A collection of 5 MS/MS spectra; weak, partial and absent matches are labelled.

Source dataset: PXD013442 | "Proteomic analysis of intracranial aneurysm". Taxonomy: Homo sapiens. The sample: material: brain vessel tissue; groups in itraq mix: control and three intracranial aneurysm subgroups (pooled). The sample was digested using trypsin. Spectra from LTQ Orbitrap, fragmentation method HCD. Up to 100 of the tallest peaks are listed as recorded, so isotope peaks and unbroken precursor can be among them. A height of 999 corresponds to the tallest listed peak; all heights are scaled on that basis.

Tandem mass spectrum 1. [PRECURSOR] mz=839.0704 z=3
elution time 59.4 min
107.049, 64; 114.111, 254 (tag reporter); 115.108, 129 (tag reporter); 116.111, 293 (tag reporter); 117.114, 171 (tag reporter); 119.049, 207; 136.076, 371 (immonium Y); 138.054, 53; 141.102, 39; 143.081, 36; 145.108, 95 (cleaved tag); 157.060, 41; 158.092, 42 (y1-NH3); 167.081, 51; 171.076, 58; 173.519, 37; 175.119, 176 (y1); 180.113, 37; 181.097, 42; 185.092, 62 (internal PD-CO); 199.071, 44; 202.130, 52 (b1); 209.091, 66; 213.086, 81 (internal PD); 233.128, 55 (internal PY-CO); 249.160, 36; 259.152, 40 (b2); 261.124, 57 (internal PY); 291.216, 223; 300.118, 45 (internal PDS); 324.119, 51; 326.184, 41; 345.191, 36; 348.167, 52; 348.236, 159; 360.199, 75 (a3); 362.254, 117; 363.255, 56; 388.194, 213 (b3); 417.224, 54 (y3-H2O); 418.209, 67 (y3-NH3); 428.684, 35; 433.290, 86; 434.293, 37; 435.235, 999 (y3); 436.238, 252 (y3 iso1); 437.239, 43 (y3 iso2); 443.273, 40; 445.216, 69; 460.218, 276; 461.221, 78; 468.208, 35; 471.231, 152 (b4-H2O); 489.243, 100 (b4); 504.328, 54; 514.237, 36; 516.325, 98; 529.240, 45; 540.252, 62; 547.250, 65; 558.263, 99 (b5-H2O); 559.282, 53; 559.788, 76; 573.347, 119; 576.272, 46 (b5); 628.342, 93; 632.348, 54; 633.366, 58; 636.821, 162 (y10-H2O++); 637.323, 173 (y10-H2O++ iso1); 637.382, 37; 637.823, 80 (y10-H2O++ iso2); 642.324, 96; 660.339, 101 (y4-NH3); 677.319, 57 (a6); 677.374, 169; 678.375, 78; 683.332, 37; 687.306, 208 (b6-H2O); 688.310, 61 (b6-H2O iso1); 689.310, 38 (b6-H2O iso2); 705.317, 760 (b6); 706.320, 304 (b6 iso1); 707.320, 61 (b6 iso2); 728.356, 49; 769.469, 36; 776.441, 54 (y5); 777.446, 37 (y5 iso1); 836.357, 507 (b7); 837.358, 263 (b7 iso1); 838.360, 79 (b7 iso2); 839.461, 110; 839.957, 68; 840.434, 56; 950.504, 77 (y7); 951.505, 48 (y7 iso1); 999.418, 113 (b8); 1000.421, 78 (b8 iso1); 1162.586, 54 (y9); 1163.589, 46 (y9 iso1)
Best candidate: (+144.10)-GGETSEMYLIQPDSSVK(+114.03)PYR, probability 0.90
Theoretical neutral mass: 2514.2070 Da
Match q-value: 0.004
Order not fixed by the main ion series: L9-Q11, P12-D13, V16-K17, P18-Y19

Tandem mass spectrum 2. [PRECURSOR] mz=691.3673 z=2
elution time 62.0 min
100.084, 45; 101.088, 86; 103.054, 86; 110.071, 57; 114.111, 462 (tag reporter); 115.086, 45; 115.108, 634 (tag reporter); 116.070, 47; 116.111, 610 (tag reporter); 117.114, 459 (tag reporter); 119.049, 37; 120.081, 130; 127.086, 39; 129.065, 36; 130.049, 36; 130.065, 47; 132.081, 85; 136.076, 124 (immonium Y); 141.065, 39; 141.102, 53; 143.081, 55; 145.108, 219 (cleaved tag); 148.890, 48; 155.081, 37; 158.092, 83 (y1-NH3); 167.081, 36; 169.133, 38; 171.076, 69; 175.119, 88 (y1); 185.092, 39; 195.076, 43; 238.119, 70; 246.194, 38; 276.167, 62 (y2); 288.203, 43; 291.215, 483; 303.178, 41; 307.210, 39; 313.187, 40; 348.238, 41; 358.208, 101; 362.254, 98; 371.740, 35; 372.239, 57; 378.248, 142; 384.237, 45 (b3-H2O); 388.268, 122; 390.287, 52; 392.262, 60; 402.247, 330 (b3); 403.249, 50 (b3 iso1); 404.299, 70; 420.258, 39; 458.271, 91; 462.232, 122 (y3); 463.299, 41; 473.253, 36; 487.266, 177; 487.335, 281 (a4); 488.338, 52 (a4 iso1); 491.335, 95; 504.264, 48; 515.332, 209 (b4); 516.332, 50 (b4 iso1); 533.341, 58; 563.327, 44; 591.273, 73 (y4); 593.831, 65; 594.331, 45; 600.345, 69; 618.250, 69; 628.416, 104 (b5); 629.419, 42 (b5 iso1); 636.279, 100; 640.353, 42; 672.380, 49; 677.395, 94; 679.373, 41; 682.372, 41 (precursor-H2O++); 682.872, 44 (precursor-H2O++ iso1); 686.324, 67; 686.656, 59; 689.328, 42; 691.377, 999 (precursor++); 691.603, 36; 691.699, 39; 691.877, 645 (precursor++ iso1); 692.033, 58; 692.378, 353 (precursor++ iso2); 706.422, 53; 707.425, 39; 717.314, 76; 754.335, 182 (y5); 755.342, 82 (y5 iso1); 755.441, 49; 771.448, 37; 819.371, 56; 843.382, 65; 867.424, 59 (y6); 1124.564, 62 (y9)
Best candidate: (+144.10)-ISGLIYEE(+57.02)TR, probability 0.35

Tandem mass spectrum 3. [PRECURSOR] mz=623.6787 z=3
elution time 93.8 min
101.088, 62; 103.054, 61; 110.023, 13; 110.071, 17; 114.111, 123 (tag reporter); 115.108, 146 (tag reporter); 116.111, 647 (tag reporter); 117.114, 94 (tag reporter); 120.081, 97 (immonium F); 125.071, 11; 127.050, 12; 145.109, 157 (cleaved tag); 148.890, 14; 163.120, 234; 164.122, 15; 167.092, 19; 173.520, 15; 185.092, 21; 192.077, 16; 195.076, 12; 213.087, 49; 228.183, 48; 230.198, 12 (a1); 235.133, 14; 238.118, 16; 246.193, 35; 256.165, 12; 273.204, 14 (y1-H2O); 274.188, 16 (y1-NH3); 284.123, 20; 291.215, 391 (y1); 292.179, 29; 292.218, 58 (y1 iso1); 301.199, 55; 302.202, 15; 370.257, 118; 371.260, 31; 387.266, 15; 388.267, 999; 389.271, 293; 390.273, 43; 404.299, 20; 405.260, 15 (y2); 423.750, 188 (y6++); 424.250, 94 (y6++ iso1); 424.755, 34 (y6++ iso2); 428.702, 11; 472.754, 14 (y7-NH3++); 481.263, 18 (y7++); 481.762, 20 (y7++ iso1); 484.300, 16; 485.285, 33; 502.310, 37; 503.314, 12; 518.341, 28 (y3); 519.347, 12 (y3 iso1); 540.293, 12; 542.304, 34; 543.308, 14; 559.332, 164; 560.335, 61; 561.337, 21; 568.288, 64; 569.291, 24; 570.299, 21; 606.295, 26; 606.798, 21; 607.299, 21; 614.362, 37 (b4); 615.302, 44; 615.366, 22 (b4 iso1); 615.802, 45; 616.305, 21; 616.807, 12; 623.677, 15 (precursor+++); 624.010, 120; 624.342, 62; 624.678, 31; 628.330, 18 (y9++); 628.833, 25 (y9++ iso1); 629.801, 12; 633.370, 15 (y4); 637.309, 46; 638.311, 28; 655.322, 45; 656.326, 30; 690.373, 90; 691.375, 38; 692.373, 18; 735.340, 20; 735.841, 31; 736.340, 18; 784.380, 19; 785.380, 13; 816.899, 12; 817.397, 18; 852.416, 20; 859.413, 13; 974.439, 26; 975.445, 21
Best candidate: (+144.10)-LLQDFFN(+0.98)GRDLNK(+144.10), probability 0.90
Theoretical neutral mass: 1868.0036 Da
Order not fixed by the main ion series: L1-D4, G8-R9

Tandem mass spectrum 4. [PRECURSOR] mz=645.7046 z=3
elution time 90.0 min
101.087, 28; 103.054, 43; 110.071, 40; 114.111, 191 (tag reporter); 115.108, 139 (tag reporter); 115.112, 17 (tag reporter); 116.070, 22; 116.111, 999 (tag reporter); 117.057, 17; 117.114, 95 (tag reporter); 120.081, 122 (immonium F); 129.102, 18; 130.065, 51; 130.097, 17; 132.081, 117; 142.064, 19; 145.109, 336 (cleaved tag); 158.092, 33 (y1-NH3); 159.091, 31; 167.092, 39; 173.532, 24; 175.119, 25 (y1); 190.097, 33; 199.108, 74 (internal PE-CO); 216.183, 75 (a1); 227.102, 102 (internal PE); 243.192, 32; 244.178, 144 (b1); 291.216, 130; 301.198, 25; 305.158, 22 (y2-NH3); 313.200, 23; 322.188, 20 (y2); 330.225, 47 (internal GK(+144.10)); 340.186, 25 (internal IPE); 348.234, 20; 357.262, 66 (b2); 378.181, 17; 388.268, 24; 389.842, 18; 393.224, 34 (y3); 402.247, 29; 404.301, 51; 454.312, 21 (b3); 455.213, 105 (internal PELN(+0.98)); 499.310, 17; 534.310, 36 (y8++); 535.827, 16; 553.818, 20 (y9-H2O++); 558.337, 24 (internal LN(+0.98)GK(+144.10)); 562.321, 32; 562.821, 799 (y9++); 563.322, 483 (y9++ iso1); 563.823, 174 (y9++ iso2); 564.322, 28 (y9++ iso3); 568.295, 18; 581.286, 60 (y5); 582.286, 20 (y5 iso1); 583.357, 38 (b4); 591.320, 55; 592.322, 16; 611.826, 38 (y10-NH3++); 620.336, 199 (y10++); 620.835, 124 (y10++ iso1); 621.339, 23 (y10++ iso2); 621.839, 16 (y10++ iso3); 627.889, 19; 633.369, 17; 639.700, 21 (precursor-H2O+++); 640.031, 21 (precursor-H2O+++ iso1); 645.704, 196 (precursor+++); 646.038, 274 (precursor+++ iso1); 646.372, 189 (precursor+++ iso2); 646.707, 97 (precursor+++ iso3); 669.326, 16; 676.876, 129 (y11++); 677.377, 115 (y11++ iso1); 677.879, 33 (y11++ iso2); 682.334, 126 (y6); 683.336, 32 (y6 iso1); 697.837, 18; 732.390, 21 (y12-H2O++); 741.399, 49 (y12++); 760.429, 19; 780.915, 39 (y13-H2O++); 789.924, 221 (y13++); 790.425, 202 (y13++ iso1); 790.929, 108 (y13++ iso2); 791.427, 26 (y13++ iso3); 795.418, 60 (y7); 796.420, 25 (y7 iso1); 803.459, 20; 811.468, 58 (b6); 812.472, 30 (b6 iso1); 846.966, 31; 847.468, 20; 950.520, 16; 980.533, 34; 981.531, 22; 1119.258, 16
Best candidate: (+144.10)-VIPELN(+0.98)GK(+144.10)LTGMAFR, probability 0.99
Theoretical neutral mass: 1934.0903 Da
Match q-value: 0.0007
Order not fixed by the main ion series: G11-M12

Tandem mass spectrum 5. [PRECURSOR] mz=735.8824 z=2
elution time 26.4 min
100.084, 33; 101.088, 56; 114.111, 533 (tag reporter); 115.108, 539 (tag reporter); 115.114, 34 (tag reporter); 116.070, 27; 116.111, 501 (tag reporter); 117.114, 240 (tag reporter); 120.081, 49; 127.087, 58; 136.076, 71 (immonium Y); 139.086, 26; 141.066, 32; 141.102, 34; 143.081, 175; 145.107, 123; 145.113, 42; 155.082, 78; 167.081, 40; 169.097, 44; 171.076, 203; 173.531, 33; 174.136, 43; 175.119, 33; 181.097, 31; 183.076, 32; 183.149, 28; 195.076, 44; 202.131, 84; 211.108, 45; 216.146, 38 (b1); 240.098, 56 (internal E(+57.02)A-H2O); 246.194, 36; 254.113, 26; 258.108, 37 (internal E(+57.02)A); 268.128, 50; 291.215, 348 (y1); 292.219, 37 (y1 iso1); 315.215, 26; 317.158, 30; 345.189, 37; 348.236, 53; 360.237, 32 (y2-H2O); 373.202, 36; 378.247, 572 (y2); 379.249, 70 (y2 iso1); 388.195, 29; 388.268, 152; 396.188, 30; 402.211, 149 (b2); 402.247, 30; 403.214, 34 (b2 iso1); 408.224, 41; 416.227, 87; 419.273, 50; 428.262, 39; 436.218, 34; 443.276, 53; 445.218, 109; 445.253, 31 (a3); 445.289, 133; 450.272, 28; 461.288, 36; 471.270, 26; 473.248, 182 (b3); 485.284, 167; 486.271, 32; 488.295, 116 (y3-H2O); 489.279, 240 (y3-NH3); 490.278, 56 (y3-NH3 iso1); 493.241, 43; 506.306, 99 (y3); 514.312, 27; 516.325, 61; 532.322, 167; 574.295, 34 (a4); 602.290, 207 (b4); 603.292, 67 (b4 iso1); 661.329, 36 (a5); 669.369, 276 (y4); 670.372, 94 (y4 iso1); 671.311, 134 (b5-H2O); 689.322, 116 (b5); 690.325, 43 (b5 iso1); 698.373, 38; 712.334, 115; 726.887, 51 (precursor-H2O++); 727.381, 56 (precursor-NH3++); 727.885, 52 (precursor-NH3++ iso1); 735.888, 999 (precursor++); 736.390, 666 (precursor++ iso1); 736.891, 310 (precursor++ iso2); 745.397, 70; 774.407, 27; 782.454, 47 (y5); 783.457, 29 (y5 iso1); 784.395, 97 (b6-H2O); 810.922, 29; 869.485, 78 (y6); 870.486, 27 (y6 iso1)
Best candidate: (+144.10)-AE(+57.02)AESLYQSK(+144.10), probability 0.60 or (+144.10)-AEAE(+57.02)SLYQSK(+144.10), probability 0.10
The fragments leave the site open.